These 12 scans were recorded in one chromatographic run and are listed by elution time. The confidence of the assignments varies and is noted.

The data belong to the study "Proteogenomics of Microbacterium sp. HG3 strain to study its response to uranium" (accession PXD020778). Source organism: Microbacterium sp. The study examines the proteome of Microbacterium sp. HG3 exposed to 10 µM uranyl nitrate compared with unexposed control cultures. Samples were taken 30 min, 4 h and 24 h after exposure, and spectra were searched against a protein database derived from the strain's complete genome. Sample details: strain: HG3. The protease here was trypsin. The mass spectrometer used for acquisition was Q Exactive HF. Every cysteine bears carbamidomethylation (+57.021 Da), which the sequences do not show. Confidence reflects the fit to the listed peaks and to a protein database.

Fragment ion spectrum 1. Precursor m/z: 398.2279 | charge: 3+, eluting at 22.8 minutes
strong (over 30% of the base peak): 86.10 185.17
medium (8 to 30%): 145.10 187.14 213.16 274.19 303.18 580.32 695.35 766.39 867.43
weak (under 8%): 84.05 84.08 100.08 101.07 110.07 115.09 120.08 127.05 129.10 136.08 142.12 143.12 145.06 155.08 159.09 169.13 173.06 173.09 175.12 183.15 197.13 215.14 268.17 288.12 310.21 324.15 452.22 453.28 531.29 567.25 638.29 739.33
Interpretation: LVITADGGYRK, 0.99
Modifications: none | Theoretical neutral mass: 1191.6612 Da | Share of listed intensity explained: 78%
Labelled peaks:
84.08 immonium K-NH3
86.10 immonium L/I
129.10 y1-H2O
136.08 immonium Y
145.06 internal DG-CO
145.10 internal TA-CO
155.08 internal TA-H2O
173.06 internal DG
173.09 internal TA
185.17 a2
187.14 internal IT-CO
197.13 internal IT-H2O
213.16 b2
215.14 internal IT
288.12 internal TAD
531.29 y10-H2O^2
580.32 y5
695.35 y6
766.39 y7
867.43 y8

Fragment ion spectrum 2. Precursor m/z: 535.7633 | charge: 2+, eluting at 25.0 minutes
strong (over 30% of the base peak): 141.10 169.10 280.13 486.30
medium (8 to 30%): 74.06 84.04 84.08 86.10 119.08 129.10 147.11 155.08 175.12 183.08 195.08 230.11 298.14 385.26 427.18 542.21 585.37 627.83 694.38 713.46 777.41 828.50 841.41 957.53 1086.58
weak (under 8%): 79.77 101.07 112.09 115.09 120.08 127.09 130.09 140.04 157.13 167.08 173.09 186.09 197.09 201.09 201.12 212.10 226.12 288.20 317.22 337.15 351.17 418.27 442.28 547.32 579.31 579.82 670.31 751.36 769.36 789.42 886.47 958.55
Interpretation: TQM[Oxidation]FETGIK, 0.90
Modifications: oxidation on M3 | Theoretical neutral mass: 1069.5114 Da | Share of listed intensity explained: 23% | Protein match: F0F1 ATP synthase subunit beta (atpD, A0ACD4B2A3)
Labelled peaks:
74.06 a1
84.04 immonium E-H2O
84.08 immonium K-NH3
86.10 immonium L/I
101.07 immonium Q
120.08 immonium F
129.10 y1-H2O
130.09 y1-NH3
147.11 y1
201.12 y4-NH3^2
212.10 b2-H2O
230.11 b2
317.22 y3
418.27 y4
694.38 y6
777.41 y7-CH4SO
841.41 y7

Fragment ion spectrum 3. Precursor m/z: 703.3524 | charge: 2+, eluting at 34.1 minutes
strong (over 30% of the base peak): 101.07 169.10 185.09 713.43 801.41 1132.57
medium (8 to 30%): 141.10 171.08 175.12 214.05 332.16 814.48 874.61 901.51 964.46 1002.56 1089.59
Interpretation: TTAPAYPEEGTLR, 0.90
Modifications: none | Theoretical neutral mass: 1404.6885 Da | Share of listed intensity explained: 62%
Labelled peaks:
141.10 internal AP-CO
169.10 internal AP
175.12 y1
185.09 b2-H2O
332.16 internal PAY
801.41 y7
964.46 y8
1132.57 y10

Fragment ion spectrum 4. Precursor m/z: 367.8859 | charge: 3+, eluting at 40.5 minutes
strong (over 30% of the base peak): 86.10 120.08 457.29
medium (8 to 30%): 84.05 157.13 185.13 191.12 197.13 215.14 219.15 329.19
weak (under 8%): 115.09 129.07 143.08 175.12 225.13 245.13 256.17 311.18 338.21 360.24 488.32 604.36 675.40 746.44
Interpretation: ELLAAFPGRK, 0.99
Modifications: none | Theoretical neutral mass: 1100.6342 Da | Share of listed intensity explained: 82%
Labelled peaks:
84.05 immonium E-H2O
86.10 immonium L/I
115.09 internal AA-CO
120.08 immonium F
143.08 internal AA
157.13 internal LA-CO
185.13 internal LA
215.14 a2
225.13 b2-H2O
245.13 internal FP
256.17 internal LAA
311.18 internal PGR
338.21 b3-H2O
360.24 y3
457.29 y4
604.36 y5
675.40 y6
746.44 y7

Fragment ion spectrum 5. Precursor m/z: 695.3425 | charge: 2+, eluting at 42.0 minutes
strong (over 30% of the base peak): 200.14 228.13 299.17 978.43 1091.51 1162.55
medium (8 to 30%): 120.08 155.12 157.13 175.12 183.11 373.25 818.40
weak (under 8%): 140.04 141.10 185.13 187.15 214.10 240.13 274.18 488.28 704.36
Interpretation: NIALCNSEDVVR, 0.99
Modifications: only the fixed ones | Theoretical neutral mass: 1388.6718 Da | Share of listed intensity explained: 87%
Labelled peaks:
157.13 internal IA-CO
175.12 y1
185.13 internal IA
200.14 a2
228.13 b2
274.18 y2
299.17 b3
373.25 y3
488.28 y4
704.36 y6
818.40 y7
978.43 y8
1091.51 y9
1162.55 y10

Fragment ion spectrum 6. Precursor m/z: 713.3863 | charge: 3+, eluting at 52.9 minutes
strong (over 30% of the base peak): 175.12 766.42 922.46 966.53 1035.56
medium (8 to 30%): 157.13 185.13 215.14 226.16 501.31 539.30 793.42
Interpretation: [Gln->pyro-Glu]-QRGITINISHIEYETPKR, 0.90
Modifications: cyclisation to pyroglutamate on the N-terminus | Theoretical neutral mass: 2137.1280 Da | Share of listed intensity explained: 91% | Protein match: Elongation factor Tu (tuf, A0ACD4B3X4)
Labelled peaks:
175.12 y1
215.14 internal IT
226.16 internal PK
501.31 y4
539.30 b5
766.42 b7
793.42 y6
922.46 y7
966.53 b9
1035.56 y8

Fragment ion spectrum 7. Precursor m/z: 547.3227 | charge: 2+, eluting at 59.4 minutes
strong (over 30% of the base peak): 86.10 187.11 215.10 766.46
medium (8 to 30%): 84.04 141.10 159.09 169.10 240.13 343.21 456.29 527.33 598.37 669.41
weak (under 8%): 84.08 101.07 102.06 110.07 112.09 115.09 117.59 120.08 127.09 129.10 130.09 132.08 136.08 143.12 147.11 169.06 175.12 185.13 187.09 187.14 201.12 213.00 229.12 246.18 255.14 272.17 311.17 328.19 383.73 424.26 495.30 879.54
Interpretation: DVIPAAALAPR, 0.99
Modifications: none | Theoretical neutral mass: 1092.6291 Da | Share of listed intensity explained: 83%
Labelled peaks:
86.10 immonium L/I
112.09 immonium R-NH3
141.10 internal PA-CO
169.10 internal PA
175.12 y1
185.13 internal AL
187.11 a2
215.10 b2
240.13 internal PAA
255.14 y2-NH3
272.17 y2
311.17 internal PAAA
328.19 b3
343.21 y3
383.73 y8^2
424.26 internal PAAAL
456.29 y4
495.30 internal PAAALA
527.33 y5
598.37 y6
669.41 y7
766.46 y8
879.54 y9

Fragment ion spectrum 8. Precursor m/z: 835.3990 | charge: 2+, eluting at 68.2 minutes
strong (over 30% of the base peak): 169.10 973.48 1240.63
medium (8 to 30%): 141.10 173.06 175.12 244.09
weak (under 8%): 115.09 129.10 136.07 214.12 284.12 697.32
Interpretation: DGAADPAVPTGDEWIR, 0.90
Modifications: none | Theoretical neutral mass: 1668.7744 Da | Share of listed intensity explained: 90%
Labelled peaks:
141.10 internal PA-CO
169.10 internal PA
173.06 b2
175.12 y1
244.09 b3
284.12 internal ADP
697.32 b8
973.48 y8
1240.63 y11

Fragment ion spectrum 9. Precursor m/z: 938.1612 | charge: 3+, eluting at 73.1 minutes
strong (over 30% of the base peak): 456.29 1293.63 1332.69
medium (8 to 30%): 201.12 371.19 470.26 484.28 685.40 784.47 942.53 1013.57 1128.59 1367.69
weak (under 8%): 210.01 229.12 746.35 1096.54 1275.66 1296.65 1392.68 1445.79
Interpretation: VESGARPAGDGVTVAIGFDAGTVTQPLAR, 0.90
Modifications: none | Theoretical neutral mass: 2811.4515 Da | Share of listed intensity explained: 57%
Labelled peaks:
201.12 a2
229.12 b2
456.29 y4
685.40 y6
784.47 y7
942.53 y9
1013.57 y10
1096.54 b12
1128.59 y11
1275.66 y12
1296.65 b14
1332.69 y13
1367.69 b15
1445.79 y14
Probable second peptide in the scan: AAIDLVPLEAHPMDEVR, 2+, precursor 938.49. Ions: b4 371.19, b5 484.28, y6 746.35, y11 1293.63

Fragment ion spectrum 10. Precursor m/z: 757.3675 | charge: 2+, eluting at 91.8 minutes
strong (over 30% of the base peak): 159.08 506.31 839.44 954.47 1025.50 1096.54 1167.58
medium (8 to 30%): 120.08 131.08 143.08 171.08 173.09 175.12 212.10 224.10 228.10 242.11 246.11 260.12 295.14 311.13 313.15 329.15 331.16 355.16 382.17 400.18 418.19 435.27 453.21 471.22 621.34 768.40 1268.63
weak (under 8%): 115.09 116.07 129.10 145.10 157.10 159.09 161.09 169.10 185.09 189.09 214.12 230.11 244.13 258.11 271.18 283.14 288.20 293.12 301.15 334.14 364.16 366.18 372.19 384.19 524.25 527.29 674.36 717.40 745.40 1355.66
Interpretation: SASTAAADAFDAFLR, 0.99
Modifications: none | Theoretical neutral mass: 1512.7209 Da | Share of listed intensity explained: 80%
Labelled peaks:
115.09 internal AA-CO
120.08 immonium F
131.08 a2
143.08 internal AA
145.10 internal TA-CO
159.08 b2
161.09 internal ST-CO
171.08 internal ST-H2O
173.09 internal TA
175.12 y1
189.09 internal ST
214.12 internal AAA
228.10 b3-H2O
242.11 internal AST-H2O
244.13 internal TAA
246.11 b3
258.11 internal AAD
260.12 internal AST
271.18 y2-NH3
288.20 y2
329.15 b4-H2O
331.16 internal ASTA
334.14 internal DAF
400.18 b5-H2O
418.19 b5
435.27 y3
471.22 b6-H2O
506.31 y4
621.34 y5
768.40 y6
839.44 y7
954.47 y8
1025.50 y9
1096.54 y10
1167.58 y11
1268.63 y12
1355.66 y13

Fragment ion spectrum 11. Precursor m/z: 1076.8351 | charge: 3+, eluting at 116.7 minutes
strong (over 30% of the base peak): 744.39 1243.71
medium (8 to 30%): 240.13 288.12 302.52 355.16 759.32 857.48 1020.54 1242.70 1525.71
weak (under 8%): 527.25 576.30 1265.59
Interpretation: TDAEGGEVTSEQIWSIFNDEYLPAADTAAK, 0.60
Labelled peaks:
240.13 internal PAA
288.12 b3
355.16 internal PAAD
527.25 internal PAADTA
576.30 y6
744.39 y8
759.32 b8
857.48 y9
1020.54 y10
1525.71 y14

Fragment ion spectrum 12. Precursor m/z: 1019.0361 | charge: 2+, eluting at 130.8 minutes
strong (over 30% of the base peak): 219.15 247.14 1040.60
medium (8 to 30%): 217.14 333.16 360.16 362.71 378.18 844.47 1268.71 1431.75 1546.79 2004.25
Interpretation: FVMIDYDLPVALLDDAVK, 0.90
Modifications: none | Theoretical neutral mass: 2036.0540 Da | Share of listed intensity explained: 82% | Protein match: ATP phosphoribosyltransferase (hisG, A0AAJ5VED9)
Labelled peaks:
219.15 a2
247.14 b2
360.16 internal MID
378.18 b3
844.47 y8
1040.60 y10
1268.71 y12
1546.79 y14